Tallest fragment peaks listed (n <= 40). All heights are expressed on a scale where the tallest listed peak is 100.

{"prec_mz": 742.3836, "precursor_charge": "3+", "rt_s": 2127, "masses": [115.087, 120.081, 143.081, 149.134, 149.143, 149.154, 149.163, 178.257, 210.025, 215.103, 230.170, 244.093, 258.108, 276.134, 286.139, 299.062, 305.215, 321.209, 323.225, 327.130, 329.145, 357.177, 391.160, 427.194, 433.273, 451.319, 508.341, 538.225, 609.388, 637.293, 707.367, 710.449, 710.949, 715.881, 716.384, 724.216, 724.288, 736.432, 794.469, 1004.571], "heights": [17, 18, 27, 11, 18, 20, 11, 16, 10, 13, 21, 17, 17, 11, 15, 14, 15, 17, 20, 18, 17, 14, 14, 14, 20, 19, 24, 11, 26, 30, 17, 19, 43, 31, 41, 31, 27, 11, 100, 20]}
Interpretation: AAVDAGFVPNDM[Oxidation]QVGQTGK[TMTpro]
Conf.: moderate, 70%
Could also be: AAVDAGFVP[Oxidation]NDMQVGQTGK[TMTpro] [very low, 10%]
The peaks do not settle the modification site.
Neutral mass: 2224.129 Da
Fragment annotation (first sequence): 451.319 is y1, 508.341 is y2, 609.388 is y3, 794.469 is y5, 143.081 is b2, 357.177 is b4, 1004.571 is y7-NH3, 115.087 is a2, 244.093 is DAG internal, 276.134 is AGF internal, 286.139 is AVD internal, 327.130 is PND internal, 391.160 is DAGF internal, 120.081 is imm(F), 305.215 is cleaved tag

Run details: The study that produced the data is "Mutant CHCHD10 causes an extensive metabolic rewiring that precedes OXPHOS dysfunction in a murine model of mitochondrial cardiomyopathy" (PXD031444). Source species: Mus musculus. Sample details: material: heart. Digestion: trypsin. MS/MS on Orbitrap Fusion Lumos, fragmentation by HCD.